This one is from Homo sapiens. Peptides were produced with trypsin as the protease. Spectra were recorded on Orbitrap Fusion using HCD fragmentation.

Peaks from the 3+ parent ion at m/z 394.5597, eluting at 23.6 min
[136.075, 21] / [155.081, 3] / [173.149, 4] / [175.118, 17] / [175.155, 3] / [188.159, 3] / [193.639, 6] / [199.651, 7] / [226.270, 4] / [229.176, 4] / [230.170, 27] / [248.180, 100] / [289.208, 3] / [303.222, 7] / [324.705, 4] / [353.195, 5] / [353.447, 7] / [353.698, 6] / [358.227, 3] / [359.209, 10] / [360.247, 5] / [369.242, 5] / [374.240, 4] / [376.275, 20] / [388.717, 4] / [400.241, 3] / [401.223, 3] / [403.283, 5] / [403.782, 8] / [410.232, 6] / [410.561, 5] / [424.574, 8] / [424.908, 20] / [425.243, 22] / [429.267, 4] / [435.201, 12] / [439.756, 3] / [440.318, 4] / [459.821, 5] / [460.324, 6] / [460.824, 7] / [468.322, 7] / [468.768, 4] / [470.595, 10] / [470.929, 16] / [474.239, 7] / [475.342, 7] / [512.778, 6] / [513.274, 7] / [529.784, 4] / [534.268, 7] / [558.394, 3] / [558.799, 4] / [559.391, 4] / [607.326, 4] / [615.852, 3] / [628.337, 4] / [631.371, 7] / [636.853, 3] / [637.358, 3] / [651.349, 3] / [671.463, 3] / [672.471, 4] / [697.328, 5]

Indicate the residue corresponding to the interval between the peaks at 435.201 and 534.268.
The spacing comes out at 99.067. That corresponds to valine (V), residue mass 99.068.

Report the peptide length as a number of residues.
A total of 7 residues.

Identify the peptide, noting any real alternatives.
- [TMT6plex]-RVYVMER 0.99

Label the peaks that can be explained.
m/z 136.075: imm(Y)
m/z 175.118: y1
m/z 193.639: b1²⁺
m/z 230.170: tag ion
m/z 324.705: b3²⁺
m/z 374.240: b4²⁺
m/z 435.201: y3
m/z 439.756: b5²⁺
m/z 534.268: y4
m/z 631.371: b3-NH3
m/z 697.328: y5

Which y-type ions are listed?
y1, y3, y4 and y5.

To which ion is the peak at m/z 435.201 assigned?
The peak at m/z 435.201 comes from y3, that is, the last 3 residues (MER), charge 1+.

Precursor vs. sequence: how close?
Error -1.4 ppm vs. calculated m/z 394.5603.

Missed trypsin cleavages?
1 left uncut: after R1.